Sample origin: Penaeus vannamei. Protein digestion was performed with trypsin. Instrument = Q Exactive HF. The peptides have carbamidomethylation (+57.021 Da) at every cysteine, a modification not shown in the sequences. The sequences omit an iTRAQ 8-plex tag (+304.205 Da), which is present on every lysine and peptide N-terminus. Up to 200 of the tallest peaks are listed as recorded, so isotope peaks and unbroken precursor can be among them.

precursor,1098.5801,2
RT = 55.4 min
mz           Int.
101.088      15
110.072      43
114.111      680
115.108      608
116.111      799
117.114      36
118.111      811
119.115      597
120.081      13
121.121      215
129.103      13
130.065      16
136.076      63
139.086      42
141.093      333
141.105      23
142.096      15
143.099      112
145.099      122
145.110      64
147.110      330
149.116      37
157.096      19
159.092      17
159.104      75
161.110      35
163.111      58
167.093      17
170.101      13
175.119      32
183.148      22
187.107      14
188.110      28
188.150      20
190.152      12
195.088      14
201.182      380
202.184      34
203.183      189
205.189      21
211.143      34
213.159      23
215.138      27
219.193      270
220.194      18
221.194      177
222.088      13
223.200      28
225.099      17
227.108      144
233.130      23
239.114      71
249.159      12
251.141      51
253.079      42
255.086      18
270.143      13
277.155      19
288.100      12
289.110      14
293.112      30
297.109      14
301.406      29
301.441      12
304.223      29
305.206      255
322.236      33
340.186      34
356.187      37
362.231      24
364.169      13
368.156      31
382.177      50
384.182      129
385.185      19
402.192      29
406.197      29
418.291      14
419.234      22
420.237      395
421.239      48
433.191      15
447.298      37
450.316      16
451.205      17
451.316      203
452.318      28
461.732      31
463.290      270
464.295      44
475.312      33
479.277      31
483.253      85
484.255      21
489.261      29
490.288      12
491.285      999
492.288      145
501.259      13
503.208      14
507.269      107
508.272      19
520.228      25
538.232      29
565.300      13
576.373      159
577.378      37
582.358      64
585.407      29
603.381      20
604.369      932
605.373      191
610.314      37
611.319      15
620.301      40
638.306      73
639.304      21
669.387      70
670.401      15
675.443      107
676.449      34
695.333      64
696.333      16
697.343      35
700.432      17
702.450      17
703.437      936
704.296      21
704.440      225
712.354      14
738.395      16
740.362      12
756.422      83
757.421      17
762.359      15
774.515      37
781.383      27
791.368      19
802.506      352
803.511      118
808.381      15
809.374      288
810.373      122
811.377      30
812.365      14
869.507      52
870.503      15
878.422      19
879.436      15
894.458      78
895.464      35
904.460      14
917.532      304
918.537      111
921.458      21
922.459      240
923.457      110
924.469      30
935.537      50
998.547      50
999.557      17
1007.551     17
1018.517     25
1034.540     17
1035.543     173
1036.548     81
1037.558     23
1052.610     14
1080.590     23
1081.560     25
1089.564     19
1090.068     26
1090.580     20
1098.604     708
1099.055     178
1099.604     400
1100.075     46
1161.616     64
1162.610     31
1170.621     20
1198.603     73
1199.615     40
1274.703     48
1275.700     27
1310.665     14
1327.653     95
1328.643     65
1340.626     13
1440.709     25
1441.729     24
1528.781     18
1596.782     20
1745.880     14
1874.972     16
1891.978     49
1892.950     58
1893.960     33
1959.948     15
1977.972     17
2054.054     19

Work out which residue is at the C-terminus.
K, lysine.

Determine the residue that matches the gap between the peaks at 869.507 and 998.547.
The residue matching the gap of 129.040 is glutamate (E), residue mass 129.043.

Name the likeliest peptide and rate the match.
#1 DSMGNILYELSSMK (near certain, 99%)

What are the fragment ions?
ion	m/z
reporter ion	118.111
reporter ion	116.111
reporter ion	114.111
reporter ion	115.108
reporter ion	119.115
b1	420.237
b5	809.374
b6	922.459
reporter ion	121.121
y1	451.316
b7	1035.543
b5+i	810.373
b6+i	923.457
b2	507.269
b9	1327.653
y4	756.422
b7+i	1036.548
a6	894.458
b8	1198.603
b3	638.306
y3	669.387
y2	582.358
y7	1161.616
b4	695.333
imm(Y)	136.076
y5	869.507
y6	998.547
y8	1274.703
b1+i	421.239
b8+i	1199.615
b3-H2O	620.301
a3	610.314
reporter ion	117.114
a6+i	895.464
y7+i	1162.610
a2	479.277
b5+2i	811.377
LYE internal	406.197
b2-H2O	489.261
y1+i	452.318
y8+i	1275.700
a5	781.383
p-H2O^2+i	1090.068
b7-NH3	1018.517
b10	1440.709
b7+2i	1037.558
b3+i	639.304
b12-H2O	1596.782
p-H2O^2+2i	1090.580
p-H2O^2	1089.564
b5-H2O	791.368
b2+i	508.272
y4+i	757.421
y6+i	999.557
a7	1007.551
b4+i	696.333
y5+i	870.503
a3+i	611.319
b6-H2O	904.460

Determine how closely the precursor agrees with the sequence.
The calculated m/z equals 1098.5787; accordingly, the error equals +1.3 ppm.